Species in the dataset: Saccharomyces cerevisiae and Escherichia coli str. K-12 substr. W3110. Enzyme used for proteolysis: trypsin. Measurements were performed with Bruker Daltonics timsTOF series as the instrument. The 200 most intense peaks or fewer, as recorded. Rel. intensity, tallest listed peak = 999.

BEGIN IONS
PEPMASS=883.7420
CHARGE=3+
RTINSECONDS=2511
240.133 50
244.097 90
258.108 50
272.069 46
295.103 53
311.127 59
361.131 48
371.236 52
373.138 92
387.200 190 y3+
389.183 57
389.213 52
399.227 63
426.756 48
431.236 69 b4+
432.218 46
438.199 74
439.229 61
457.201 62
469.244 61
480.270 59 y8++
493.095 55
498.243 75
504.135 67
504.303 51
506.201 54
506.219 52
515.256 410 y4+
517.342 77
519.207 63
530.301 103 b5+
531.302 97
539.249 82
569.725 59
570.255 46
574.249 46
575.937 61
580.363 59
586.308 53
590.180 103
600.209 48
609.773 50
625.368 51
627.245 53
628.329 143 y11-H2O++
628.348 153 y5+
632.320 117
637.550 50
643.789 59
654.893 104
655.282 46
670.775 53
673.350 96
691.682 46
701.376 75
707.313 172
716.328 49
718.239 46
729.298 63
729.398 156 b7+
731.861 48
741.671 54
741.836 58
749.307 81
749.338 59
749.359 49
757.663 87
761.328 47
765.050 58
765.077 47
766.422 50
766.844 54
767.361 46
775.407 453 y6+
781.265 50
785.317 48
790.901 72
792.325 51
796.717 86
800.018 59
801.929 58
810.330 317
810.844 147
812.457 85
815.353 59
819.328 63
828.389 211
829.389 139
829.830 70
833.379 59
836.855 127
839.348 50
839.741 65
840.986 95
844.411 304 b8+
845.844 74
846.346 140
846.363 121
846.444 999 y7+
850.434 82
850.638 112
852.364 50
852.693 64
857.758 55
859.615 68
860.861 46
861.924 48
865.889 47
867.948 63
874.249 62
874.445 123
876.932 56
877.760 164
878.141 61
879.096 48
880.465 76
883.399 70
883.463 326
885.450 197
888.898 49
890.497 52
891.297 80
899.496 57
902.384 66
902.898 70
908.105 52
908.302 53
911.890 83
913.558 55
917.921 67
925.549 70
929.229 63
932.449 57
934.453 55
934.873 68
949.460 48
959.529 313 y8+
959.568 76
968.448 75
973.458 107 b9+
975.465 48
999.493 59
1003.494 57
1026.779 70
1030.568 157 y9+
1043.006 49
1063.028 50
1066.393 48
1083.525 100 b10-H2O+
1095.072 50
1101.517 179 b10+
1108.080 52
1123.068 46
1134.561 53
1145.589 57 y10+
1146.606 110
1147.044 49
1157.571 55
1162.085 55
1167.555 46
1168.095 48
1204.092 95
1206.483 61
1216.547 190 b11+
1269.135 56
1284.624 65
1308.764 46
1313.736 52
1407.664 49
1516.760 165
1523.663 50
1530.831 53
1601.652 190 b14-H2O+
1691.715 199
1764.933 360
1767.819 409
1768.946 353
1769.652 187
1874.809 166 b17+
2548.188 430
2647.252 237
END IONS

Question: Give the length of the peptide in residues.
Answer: Length: 23 residues.

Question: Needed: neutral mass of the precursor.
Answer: A neutral mass of 2648.204 Da follows from (m/z − 1.00728) × 3.

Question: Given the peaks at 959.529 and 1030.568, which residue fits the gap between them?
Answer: The gap is 71.039, which matches alanine (A), residue mass 71.037.

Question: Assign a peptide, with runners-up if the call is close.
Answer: LPYGVQADEQDC[+57.0215]QDAIAFIQPDR
Confidence: almost certain